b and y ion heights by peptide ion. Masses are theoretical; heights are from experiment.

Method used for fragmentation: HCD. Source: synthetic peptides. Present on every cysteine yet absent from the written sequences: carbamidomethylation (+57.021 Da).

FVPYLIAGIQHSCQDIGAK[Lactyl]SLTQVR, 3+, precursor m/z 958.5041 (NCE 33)
1259.695   19 y11
1144.668   41 y10
1031.584   100 y9
974.571   14 b9
974.563   14 y8
903.526   26 y7
703.410   65 y6
616.378   12 y5
507.260   8 b4
503.294   28 y4
402.246   15 y3
247.144   11 b2
175.119   48 y1

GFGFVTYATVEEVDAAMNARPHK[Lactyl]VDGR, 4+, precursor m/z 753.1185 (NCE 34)
1301.605   1 b12
1251.606   9 y22 2+
1201.082   13 y21 2+
1172.562   1 b11
1119.550   49 y20 2+
1084.032   52 y19 2+
1033.508   43 y18 2+
983.974   100 y17 2+
944.451   2 b9
919.452   51 y16 2+
880.464   13 y7
854.931   43 y15 2+
805.397   70 y14 2+
772.366   1 b7
747.883   63 y13 2+
746.703   1 y20 3+
723.024   1 y19 3+
712.365   27 y12 2+
689.341   1 y18 3+
676.846   19 y11 2+
646.352   2 y5
611.326   10 y10 2+
609.303   2 b6
570.290   1 y15 3+
554.305   4 y9 2+
537.267   3 y14 3+
518.786   1 y8 2+
508.255   4 b5
446.236   2 y4
409.187   11 b4
347.167   2 y3
262.119   38 b3
232.140   73 y2
205.097   43 b2
175.119   4 y1

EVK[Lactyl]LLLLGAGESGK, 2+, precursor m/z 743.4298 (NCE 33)
1257.741   11 y12
1057.625   50 y11
944.541   72 y10
831.457   81 y9
718.373   67 y8
655.403   13 b5
605.289   100 y7
548.267   23 y6
542.318   16 b4
477.230   24 y5
429.234   43 b3
291.166   24 y3
229.118   13 b2
204.134   11 y2
147.113   31 y1

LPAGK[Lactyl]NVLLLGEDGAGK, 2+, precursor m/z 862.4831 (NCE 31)
1610.875   3 y16
1520.832   1 b15
1513.822   16 y15
1449.795   1 b14
1442.785   35 y14
1392.773   4 b13
1385.763   1 y13
1277.746   4 b12
1185.647   30 y12
1148.704   1 b11
1091.682   13 b10
1071.604   25 y11
978.598   25 b9
972.536   84 y10
865.514   53 b8
859.452   83 y9
805.941   87 y16 2+
760.920   4 b15 2+
752.430   51 b7
746.368   95 y8
721.896   1 y14 2+
653.362   22 b6
639.377   2 b12 2+
633.284   100 y7
576.262   15 y6
546.345   3 b10 2+
539.319   22 b5
486.772   1 y10 2+
447.220   62 y5
433.261   1 b8 2+
430.230   5 y9 2+
339.203   12 b4
332.193   88 y4
282.181   37 b3
275.171   33 y3
211.144   72 b2
204.134   68 y2
147.113   31 y1

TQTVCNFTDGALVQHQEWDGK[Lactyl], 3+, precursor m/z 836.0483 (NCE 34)
1655.766   13 y14
1554.718   13 y13
1439.691   16 y12
1311.633   18 y10
1198.549   22 y9
1099.480   22 y8
971.422   36 y7
958.942   5 y16 2+
901.921   10 y15 2+
834.363   17 y6
828.387   23 y14 2+
720.349   8 y12 2+
706.304   17 y5
577.262   99 y4
331.161   30 b3
230.114   100 b2
110.071   20 y1 2+

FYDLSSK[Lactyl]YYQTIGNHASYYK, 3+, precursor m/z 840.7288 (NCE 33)
1607.749   19 y13
1444.686   33 y12
1281.622   25 y11
1153.564   45 y10
1105.524   9 y18 2+
1052.516   35 y9
945.439   8 b15 2+
939.432   74 y8
882.410   9 y7
768.367   14 y6
631.309   20 y5
560.271   26 y4
473.239   21 y3
426.166   100 b3
311.139   33 b2
310.176   23 y2
147.113   24 y1

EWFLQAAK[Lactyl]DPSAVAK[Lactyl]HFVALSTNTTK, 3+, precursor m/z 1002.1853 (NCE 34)
1843.991   16 y17
1659.906   4 y15
1588.869   8 y14
1489.801   24 y13
1418.764   39 y12
1218.648   53 y11
1151.108   7 y21 2+
1115.589   5 y20 2+
1081.589   44 y10
1080.071   4 y19 2+
980.013   8 y18 2+
934.520   25 y9
922.499   41 y17 2+
846.414   3 b7
835.452   35 y8
830.457   5 y15 2+
764.415   30 y7
745.404   6 y13 2+
709.886   7 y12 2+
651.331   40 y6
609.828   4 y11 2+
576.282   7 b4
564.299   14 y5
463.251   14 y4
463.198   48 b3
349.208   12 y3
316.129   100 b2
248.160   15 y2
147.113   18 y1

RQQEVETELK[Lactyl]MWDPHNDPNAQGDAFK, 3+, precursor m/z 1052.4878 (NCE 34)
1745.816   100 b13
1630.789   10 b12
1444.710   24 b11
1410.640   19 y13
1313.670   31 b10
1176.528   36 y11
1113.553   43 b9
1105.003   14 b17 2+
1062.485   10 y10
1000.469   40 b8
947.458   81 y9
871.427   10 b7
850.405   13 y8
770.379   15 b6
736.362   11 y7
705.823   58 y13 2+
665.325   12 y6
657.297   22 y12 2+
537.267   13 y5
365.218   15 y3
294.181   26 y2
147.113   34 y1

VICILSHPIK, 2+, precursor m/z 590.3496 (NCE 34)
1080.623   5 y9
1033.586   2 b9
967.539   100 y8
807.509   41 y7
694.425   51 y6
581.341   28 y5
540.815   5 y9 2+
494.309   9 y4
486.274   4 b4
484.273   20 y8 2+
373.190   27 b3
357.250   44 y3
260.197   5 y2
213.160   25 b2
147.113   18 y1

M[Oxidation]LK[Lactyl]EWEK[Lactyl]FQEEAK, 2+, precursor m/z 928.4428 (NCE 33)
1595.759   20 y11
1395.643   42 y10
1266.600   48 y9
1105.523   7 b7
1080.521   44 y8
951.478   49 y7
776.365   8 b5
751.362   59 y6
604.294   36 y5
590.285   23 b4
476.243   32 y7 2+
476.235   32 y4
461.243   100 b3
347.193   19 y3
261.127   23 b2
218.150   44 y2
147.113   35 y1

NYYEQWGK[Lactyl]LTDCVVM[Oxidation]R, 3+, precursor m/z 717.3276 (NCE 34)
1266.618   11 y10
1141.495   12 b8
941.379   23 b7
884.357   47 b6
698.278   21 b5
570.219   20 b4
520.291   41 y4
441.177   65 b3
421.223   67 y3
340.665   10 y5 2+
322.154   39 y2
278.114   54 b2
175.119   100 y1

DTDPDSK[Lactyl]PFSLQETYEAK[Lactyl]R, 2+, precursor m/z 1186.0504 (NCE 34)
1540.764   100 y12
1443.711   9 y11
1296.643   15 y10
1209.611   10 y9
968.468   15 y7
839.426   13 y6
831.337   19 b7
446.272   13 y3
175.119   32 y1